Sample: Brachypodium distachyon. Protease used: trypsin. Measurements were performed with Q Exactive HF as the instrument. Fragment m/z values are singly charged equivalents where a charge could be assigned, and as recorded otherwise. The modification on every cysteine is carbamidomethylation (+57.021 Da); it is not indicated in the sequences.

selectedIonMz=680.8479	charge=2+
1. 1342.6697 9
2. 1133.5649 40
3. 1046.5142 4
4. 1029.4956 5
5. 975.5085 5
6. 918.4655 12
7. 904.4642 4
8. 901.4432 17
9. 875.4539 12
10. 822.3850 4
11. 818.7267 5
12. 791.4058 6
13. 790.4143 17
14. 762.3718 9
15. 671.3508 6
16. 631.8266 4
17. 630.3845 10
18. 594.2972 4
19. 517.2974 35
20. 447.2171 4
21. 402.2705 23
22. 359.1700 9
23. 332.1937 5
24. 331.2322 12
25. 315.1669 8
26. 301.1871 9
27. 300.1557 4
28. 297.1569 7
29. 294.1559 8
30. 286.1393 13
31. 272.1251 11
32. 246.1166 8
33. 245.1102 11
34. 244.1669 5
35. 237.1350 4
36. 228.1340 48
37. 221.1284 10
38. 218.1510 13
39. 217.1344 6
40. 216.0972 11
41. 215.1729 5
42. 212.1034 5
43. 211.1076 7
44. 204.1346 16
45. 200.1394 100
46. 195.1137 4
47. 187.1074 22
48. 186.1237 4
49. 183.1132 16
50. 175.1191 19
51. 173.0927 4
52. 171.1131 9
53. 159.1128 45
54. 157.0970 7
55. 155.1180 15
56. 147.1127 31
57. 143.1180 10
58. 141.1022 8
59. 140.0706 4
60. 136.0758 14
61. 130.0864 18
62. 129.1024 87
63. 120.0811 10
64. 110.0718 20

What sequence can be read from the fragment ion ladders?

The precursor has m/z 680.8479 and charge 2+, which gives a neutral mass of 1359.681 Da.

y ladder (C-terminus first), start = water + proton (19.018):
y1 147.1127: +128.0949 = K
y2 218.1510: +71.0383 = A
y3 331.2322: +113.0812 = L/I
y4 402.2705: +71.0383 = A
y5 517.2974: +115.0269 = a gap consistent with D
y6 630.3845: +113.0871 = L/I
y7 790.4143: +160.0298 = C(+57.02)
y8 918.4655: +128.0512 = Q
y9 1046.5142: +128.0487 = Q
y10 1133.5649: +87.0507 = S
Last y ion to whole peptide (MH+): 227.12 = a gap that could be A + R, or L/I + N, or Q + V

b ions in order from the N-terminus, measured from a proton (1.007):
b2 228.1340: +227.1267 = a gap that could be A + R, or L/I + N, or Q + V
b3 315.1669: +87.0329 = S

Partial sequence: {227.1267}SQQCL{115.0269}ALAK. L is written for L/I.

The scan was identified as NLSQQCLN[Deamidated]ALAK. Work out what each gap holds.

NL accounts for the 227.1267 gap (calc. 227.127).
N[Deamidated] accounts for the 115.0269 gap (calc. 115.027).
Its calculated mass is 1359.682 Da, and the precursor gives 1359.681.

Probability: 0.99
Identified fragments: 129.1024: y1-H2O; 130.0864: y1-NH3; 147.1127: y1; 200.1394: a2; 211.1076: b2-NH3; 216.0972: int. SQ; 218.1510: y2; 228.1340: b2; 297.1569: b3-H2O; 300.1557: int. LN[Deamidated]A; 315.1669: b3; 331.2322: y3; 402.2705: y4; 517.2974: y5; 630.3845: y6; 790.4143: y7; 901.4432: y8-NH3; 918.4655: y8; 1029.4956: y9-NH3; 1046.5142: y9; 1133.5649: y10